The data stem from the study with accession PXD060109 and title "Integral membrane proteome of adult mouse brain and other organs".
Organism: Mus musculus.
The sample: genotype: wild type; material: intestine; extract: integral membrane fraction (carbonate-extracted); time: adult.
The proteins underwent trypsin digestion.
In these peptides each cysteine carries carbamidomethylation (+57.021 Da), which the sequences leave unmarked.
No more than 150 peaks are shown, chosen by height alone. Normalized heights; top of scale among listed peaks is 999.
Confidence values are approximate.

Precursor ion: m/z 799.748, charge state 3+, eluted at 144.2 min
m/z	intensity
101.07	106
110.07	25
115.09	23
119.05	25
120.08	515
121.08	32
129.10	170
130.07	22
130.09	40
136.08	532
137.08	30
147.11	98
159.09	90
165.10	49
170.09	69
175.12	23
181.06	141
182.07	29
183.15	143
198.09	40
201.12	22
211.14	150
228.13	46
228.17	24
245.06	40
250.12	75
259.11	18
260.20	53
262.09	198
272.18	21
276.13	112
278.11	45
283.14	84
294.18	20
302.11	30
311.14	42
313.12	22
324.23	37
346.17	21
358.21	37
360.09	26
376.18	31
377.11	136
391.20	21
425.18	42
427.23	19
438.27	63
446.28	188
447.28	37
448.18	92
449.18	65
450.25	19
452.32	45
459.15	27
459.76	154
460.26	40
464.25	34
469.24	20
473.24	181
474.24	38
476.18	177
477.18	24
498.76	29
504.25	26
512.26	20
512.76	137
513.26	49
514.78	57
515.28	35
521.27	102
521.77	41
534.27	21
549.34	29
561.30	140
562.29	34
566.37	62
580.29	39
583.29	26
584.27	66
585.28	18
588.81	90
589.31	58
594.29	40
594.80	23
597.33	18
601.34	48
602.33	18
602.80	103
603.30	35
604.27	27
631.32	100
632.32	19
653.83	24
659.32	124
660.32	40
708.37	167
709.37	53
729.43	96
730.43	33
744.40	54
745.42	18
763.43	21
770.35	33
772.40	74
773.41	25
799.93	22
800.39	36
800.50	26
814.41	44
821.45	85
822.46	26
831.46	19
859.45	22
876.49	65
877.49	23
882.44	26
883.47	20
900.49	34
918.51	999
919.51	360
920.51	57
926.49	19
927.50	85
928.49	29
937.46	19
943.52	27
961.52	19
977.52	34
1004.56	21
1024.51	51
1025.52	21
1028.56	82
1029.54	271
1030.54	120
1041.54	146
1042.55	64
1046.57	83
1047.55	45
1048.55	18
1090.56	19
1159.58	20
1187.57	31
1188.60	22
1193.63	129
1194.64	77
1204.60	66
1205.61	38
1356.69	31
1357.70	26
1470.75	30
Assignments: [(147.11, "y1+"), (260.20, "y2+"), (446.28, "y3+"), (561.30, "y4+"), (708.37, "y5+"), (821.45, "y6+"), (918.51, "y7+"), (459.76, "y7++"), (1046.57, "y8+"), (1193.63, "y9+"), (1356.69, "y10+"), (1470.75, "y11+"), (262.09, "b2+"), (377.11, "b3+"), (476.18, "b4+"), (604.27, "b5+"), (814.41, "b7+"), (927.50, "b8+"), (464.25, "b8++"), (1041.54, "b9+"), (521.27, "b9++"), (1204.60, "b10+"), (602.80, "b10++"), (129.10, "y1-H2O+"), (130.09, "y1-NH3+"), (346.17, "y5-NH3++"), (900.49, "y7-H2O+"), (1028.56, "y8-H2O+"), (1029.54, "y8-NH3+"), (514.78, "y8-H2O++"), (588.81, "y9-NH3++"), (198.09, "b2-CH4SO+"), (245.06, "b2-NH3+"), (313.12, "b3-CH4SO+"), (360.09, "b3-NH3+"), (459.15, "b4-NH3+"), (1024.51, "b9-NH3+"), (512.76, "b9-NH3++"), (1187.57, "b10-NH3+"), (594.29, "b10-NH3++"), (448.18, "a4+"), (183.15, "PL-CO internal"), (211.14, "PL internal"), (228.13, "LN internal"), (228.17, "VK internal"), (250.12, "NY-CO internal"), (276.13, "FQ internal"), (278.11, "NY internal"), (283.14, "YF-CO internal"), (302.11, "DW internal"), (311.14, "YF internal"), (324.23, "PLL internal"), (358.21, "PLF internal"), (376.18, "LFD internal"), (391.20, "LNY internal"), (425.18, "NYF internal"), (438.27, "PLLN internal"), (449.18, "FDW internal"), (452.32, "KPLL internal"), (473.24, "PLFD internal"), (601.34, "PLLNY internal"), (659.32, "PLFDW internal"), (772.40, "PLFDWL internal"), (101.07, "imm. Q"), (120.08, "imm. F"), (136.08, "imm. Y"), (159.09, "imm. W"), (121.08, "imm. F M+1"), (137.08, "imm. Y M+1"), (447.28, "y3+ M+1"), (460.26, "y7++ M+1"), (474.24, "PLFD internal M+1"), (477.18, "b4+ M+1"), (513.26, "b9-NH3++ M+1"), (515.28, "y8-H2O++ M+1"), (521.77, "b9++ M+1"), (589.31, "y9-NH3++ M+1"), (594.80, "b10-NH3++ M+1"), (603.30, "b10++ M+1"), (660.32, "PLFDW internal M+1"), (709.37, "y5+ M+1"), (773.41, "PLFDWL internal M+1"), (822.46, "y6+ M+1"), (919.51, "y7+ M+1"), (920.51, "y7+ M+2"), (928.49, "b8+ M+1"), (1025.52, "b9-NH3+ M+1"), (1030.54, "y8-NH3+ M+1"), (1042.55, "b9+ M+1"), (1194.64, "y9+ M+1"), (1205.61, "b10+ M+1"), (1357.70, "y10+ M+1")]
First choice: NM(+15.99)DVKPLLNYFQPLFDWLK
Confidence: 0.99
Modifications: oxidation on M2
Calculated monoisotopic mass: 2396.2239 Da
Bonds covered: 16 of 18
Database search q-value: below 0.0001
Organism: Mus musculus
Neutral mass: 2396.222 Da
Stretches of unproven order: N1-M2, P6-L7